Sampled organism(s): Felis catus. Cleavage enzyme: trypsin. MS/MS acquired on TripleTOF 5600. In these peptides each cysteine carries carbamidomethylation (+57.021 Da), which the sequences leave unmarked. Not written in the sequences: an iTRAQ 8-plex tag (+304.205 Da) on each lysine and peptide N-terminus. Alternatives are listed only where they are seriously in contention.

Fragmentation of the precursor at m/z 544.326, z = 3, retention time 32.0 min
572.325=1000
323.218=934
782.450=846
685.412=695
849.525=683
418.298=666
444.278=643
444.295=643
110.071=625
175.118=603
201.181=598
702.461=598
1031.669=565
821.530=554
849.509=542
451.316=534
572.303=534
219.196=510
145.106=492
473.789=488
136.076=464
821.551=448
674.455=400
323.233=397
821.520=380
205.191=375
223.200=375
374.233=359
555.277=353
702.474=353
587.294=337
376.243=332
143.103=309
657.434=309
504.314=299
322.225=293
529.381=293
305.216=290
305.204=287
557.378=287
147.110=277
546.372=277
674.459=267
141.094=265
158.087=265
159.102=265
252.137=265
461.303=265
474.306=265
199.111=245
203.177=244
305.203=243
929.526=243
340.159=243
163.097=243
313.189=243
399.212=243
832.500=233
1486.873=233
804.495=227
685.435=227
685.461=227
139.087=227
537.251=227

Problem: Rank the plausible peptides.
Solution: RLQFPLPTAQR - 99%

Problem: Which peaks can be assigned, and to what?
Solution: y(1) +R = 175.118, y(5) = 572.325, y(6) +L = 685.412, y(7) +P = 782.450, y(8) +F = 929.526, b(3) +RLQ = 702.461, b(4) +F = 849.525, b(5)(2+) +P = 473.789, b(2)-17 = 557.378, b(3)-17 = 685.435, b(4)-17 = 832.500, a(3) = 674.459, a(4) = 821.530, tag ion = 305.216